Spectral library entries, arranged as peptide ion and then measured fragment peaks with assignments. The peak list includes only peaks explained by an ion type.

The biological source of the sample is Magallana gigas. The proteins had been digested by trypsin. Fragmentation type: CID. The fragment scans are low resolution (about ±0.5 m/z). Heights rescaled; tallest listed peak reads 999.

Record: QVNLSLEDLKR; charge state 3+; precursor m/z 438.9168
208.77 119 y3 2+
266.32 70 y4 2+
321.84 118 y5-H2O 2+
325.26 114 b3-NH3 or y8 3+
330.82 73 y5 2+
387.37 175 y6 2+
416.44 97 y3
427.40 457 a4
430.86 635 y7 2+
433.05 999 precursor-H2O 3+
487.45 73 y8 2+
524.42 100 b5-H2O
531.34 178 y4
544.40 316 y9 2+
637.53 73 b6-H2O
660.45 135 y5
881.46 98 b8-H2O
Probability correct: 99%

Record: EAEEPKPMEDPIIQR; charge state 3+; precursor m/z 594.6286
303.27 60 y2
312.15 62 b3-H2O
313.87 409 y5 2+
371.28 107 y6 2+
416.37 207 y3
441.18 169 b4-H2O
529.46 94 y4
618.52 160 b11-H2O 2+
626.53 297 y5
662.64 999 y11 2+
674.97 105 b12-H2O 2+
726.87 83 y12 2+
731.43 50 b13-H2O 2+
741.57 66 y6
791.42 66 y13 2+
1138.52 205 b10-H2O
1139.62 65 b10-H2O M+1
Probability correct: 99%

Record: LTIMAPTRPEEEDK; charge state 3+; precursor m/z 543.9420
187.19 22 a2
215.13 44 b2
310.22 24 b3-H2O
472.77 81 y12 3+
512.22 26 b5-H2O
530.20 23 b5
551.10 28 y9 2+
586.55 244 y10 2+
652.04 443 y11 2+
708.59 999 y12 2+
759.10 100 y13 2+
Probability correct: 99%

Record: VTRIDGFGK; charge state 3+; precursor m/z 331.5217
147.10 85 y1
201.18 29 b2
322.17 380 b6 2+
396.86 277 y7 2+
408.32 42 y4
438.35 104 y8-H2O 2+
447.40 999 y8 2+
452.35 363 b4-H2O
Probability correct: 95%